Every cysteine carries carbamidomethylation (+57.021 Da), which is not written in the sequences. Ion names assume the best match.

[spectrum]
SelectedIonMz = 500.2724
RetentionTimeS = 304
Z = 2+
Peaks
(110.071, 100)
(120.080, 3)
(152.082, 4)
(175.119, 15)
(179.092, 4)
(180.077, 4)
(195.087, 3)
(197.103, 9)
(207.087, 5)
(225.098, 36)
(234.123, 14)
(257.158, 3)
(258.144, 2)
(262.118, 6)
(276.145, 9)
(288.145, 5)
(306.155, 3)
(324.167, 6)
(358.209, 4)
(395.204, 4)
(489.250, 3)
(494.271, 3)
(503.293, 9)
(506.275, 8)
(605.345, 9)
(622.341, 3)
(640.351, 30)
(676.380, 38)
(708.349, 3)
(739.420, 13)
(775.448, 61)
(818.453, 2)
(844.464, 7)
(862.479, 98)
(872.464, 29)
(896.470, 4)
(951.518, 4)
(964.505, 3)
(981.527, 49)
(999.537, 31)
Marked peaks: immonium H = 110.071, y1 = 175.119, a2 = 197.103, b2-H2O = 207.087, b2 = 225.098, y2-NH3 = 257.158, internal SVA = 258.144, b3-H2O = 306.155, b3 = 324.167, y3-NH3 = 358.209, b4 = 395.204, y4-NH3 = 489.250, b5 = 494.271, y4 = 506.275, y5 = 605.345, y6 = 676.380, b7-H2O = 708.349, y7 = 775.448, y8-H2O = 844.464, y8 = 862.479, precursor = 999.537
Putative IDs:
1) HSVAVMTVR, confident
Modified residues: none
Error: -2.9 ppm
Share of listed intensity explained: 69%
Backbone bonds with an ion: 6 of 8
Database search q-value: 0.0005
Neutral mass: 998.530 Da

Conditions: The peptides come from proteins digested with trypsin. The instrument in this experiment was Orbitrap Fusion Lumos.